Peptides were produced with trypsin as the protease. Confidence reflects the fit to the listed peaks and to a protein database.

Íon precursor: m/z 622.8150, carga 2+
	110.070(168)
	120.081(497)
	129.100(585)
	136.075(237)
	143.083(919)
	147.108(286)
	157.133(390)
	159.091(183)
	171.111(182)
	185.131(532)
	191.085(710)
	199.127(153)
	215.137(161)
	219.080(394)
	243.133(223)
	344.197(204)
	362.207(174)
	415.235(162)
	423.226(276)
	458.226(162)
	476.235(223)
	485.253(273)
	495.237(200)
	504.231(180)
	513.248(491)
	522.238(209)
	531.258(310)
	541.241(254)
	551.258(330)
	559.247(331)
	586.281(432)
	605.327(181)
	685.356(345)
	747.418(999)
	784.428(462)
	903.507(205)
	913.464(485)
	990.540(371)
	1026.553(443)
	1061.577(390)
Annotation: {"y3": 423.226, "y4": 586.281, "y5": 685.356, "y6": 784.428, "y7": 913.464, "y8": 1026.553, "b2": 219.080, "a2": 191.085, "internal VVY": 362.207, "imm F": 120.081, "imm Y": 136.075}
Assignment: SMLEVVYFEK (confident)
Formula: C58H89N11O17S | Precursor mass error: -0.3 ppm | Share of listed intensity explained: 32% | Backbone bonds with an ion: 6 of 9 | Order taken from the database: S1-M2, F8-K10